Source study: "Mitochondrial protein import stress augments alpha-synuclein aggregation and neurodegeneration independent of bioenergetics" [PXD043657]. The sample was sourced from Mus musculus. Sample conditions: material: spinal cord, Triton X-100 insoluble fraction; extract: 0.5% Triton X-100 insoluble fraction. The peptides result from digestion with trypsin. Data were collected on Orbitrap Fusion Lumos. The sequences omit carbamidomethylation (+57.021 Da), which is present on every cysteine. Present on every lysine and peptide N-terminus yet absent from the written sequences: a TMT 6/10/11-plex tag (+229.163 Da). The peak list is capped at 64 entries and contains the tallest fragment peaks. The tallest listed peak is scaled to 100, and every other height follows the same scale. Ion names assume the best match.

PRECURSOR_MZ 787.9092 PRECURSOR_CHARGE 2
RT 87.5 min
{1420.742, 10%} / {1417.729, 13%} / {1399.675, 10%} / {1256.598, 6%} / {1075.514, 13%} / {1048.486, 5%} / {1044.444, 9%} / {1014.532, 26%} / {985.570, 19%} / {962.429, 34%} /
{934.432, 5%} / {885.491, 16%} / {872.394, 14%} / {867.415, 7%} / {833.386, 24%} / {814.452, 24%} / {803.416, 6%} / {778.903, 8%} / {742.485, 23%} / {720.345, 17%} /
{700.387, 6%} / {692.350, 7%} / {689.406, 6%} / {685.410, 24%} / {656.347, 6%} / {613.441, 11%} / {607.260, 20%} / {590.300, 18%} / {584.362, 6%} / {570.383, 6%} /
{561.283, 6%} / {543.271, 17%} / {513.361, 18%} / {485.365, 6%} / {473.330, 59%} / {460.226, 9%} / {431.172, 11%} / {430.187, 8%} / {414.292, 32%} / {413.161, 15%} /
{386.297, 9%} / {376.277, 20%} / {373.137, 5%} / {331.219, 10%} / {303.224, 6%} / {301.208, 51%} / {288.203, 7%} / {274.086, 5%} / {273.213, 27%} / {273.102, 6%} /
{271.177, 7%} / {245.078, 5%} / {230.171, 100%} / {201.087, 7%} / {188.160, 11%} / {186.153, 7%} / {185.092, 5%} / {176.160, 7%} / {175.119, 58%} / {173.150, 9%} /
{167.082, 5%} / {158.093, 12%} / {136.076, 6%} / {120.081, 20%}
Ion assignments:
- 175.12: y1
- 561.28: y4
- 301.21: b1
- 414.29: b2
- 513.36: b3
- 570.38: b4
- 685.41: b5
- 814.45: b6
- 885.49: b7
- 1014.53: b8
- 158.09: y1-NH3
- 430.19: y3-H2O
- 431.17: y3-NH3
- 543.27: y4-H2O
- 872.39: y7-H2O
- 1044.44: y9-H2O
- 1256.60: y11-H2O
- 273.21: a1
- 386.30: a2
- 485.37: a3
- 778.90: precursor-H2O(2+)
- 373.14: int GDEA
- 230.17: intact tag
Match: ALVGDEAELP[+15.9949]CR 0.75